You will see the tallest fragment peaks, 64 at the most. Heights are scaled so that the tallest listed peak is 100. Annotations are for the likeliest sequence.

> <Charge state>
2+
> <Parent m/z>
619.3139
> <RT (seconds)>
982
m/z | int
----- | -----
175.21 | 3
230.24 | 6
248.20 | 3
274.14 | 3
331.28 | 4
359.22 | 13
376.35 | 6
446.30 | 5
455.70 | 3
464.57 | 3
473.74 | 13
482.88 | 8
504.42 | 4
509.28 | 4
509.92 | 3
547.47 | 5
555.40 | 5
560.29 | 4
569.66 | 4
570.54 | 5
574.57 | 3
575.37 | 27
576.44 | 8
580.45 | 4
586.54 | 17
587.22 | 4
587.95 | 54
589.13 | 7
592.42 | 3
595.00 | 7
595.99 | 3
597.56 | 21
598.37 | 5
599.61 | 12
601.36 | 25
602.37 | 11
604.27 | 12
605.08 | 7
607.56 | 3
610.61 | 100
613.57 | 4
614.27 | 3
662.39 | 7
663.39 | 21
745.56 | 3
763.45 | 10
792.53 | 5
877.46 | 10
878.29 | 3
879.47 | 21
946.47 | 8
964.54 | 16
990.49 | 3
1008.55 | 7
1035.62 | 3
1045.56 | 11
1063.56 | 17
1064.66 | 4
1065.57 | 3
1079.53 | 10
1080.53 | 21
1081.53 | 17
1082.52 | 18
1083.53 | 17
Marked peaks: 175.21 y1 +R, 274.14 y2 +V, 663.39 y6, 792.53 y7 +E, 879.47 y8 +S, 359.22 b1 +[+229.1629]-E, 446.30 b2 +S, 575.37 b3 +E, 662.39 b4 +S, 763.45 b5 +T, 877.46 b6 +N, 964.54 b7 +S, 1063.56 b8 +V, 946.47 b7-H2O, 1045.56 b8-H2O, 331.28 a1, 547.47 a3, 610.61 prec-H2O(2+), 878.29 b6 iso1, 1064.66 b8 iso1
Shortlist: {"[+229.1629]-ESESTNSVR": 0.99}
Modified residues: a TMT 6/10/11-plex tag on the N-terminus; Calculated monoisotopic mass: 1236.6149 Da; Precursor error: -1.3 ppm; Organism: Homo sapiens; Observed mass: 1236.613 Da; Residues the ladder does not order: none

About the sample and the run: Species of origin: Homo sapiens. The peptides result from digestion with trypsin. Which instrument and fragmentation? Orbitrap Fusion Lumos and CID. MS2 resolution: low (0.5 m/z tolerance).